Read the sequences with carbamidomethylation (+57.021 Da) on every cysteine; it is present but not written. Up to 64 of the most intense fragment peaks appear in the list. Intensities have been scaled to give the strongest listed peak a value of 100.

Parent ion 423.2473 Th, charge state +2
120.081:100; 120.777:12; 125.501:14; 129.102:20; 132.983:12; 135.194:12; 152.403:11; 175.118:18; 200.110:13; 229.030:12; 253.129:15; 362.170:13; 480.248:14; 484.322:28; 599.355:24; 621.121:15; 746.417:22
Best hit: VFDVPIR
How sure: 98%
Modifications: none | Monoisotopic mass: 844.4807 Da | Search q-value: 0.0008 | Protein: F-box only protein 3 (FBXO3, Q9UK99) | Neutral mass: 844.480 Da
Fragment assignments: y1 (175.118); y4 (484.322); y5 (599.355); y6 (746.417); b3 (362.170); imm(F) (120.081)

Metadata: Sample origin: Homo sapiens. Recorded for this sample: run type: fraction series; material: kidney cortex biopsy, pooled; fraction: gel slice 12. Proteins were subjected to digestion with trypsin. The spectra were recorded on Q Exactive HF.